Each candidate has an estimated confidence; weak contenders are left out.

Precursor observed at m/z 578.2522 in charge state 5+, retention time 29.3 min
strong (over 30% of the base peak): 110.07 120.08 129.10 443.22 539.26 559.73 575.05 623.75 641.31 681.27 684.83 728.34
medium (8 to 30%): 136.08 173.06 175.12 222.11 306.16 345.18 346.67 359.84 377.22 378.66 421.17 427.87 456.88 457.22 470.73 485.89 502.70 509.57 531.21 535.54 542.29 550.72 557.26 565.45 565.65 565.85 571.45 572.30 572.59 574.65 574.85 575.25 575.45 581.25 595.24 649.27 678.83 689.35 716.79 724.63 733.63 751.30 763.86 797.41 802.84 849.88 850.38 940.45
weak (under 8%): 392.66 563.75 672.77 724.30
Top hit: DGRGM[+15.9949]GGHGYGGAGDASSGFHGGHFVHMR (high, 99%)
Modifications: oxidation on M5
Formula: C120H171N43O38S2
Calculated monoisotopic mass: 2886.2212 Da
Error: +1.2 ppm
Share of listed intensity explained: 78%
Bonds covered: 19 of 28
Protein: Heterogeneous nuclear ribonucleoprotein H3 (HNRNPH3, P31942)
Protein positions: 172-200
Measured neutral mass: 2886.225 Da
Order taken from the database: D1-G2, R3-H8, G19-F20, G22-H24
Peak assignments: b15^2+ 681.27, y12^2+ 684.83, y13^2+ 728.34, y11^2+ 641.31, y9^2+ 539.26, b14^2+ 623.75, immonium F 120.08, b12^2+ 559.73, y3 443.22, precursor-18^5+ M+2 575.05, immonium H 110.07, b13^2+ 595.24, b16^2+ 716.79, y8^2+ 470.73, y13^3+ 485.89, y14^2+ 763.86, precursor-64^5+ M+1 565.65, y1 175.12, b11^2+ 531.21, precursor-18^5+ 574.65, immonium Y 136.08, y4 542.29, y12^3+ M+1 457.22, precursor-18^5+ M+1 574.85, y14^3+ 509.57, precursor-64^5+ M+2 565.85, y5 689.35, b10^2+ 502.70, y8 940.45, y12^3+ 456.88, b9^2+ 421.17, y3^2+ 222.11, y2 306.16, y11^3+ 427.87, y16^2+ M+1 850.38, y9^3+ 359.84, precursor-18^5+ M+3 575.25, b2 173.06, y5^2+ 345.18, b24^3+ 733.63, b12-18^2+ 550.72, b17-18^2+ 751.30, precursor-64^5+ 565.45, y16^2+ 849.88, b8^2+ 392.66

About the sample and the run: Sample source (organism): Homo sapiens. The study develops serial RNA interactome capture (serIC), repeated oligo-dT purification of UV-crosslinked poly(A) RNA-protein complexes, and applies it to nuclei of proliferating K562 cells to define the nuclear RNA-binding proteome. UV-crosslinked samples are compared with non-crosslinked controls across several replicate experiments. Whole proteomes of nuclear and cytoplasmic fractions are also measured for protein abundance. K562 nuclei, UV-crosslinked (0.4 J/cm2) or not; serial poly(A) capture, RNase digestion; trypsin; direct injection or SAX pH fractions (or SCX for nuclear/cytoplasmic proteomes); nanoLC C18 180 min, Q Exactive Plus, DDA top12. Sample conditions: strain: K562; material: nuclear fraction; extract: total protein; method: nanoLC-MS/MS Q Exactive Plus, data-dependent; fraction: unfractionated. Enzyme: trypsin. MS2 fragmentation method: HCD.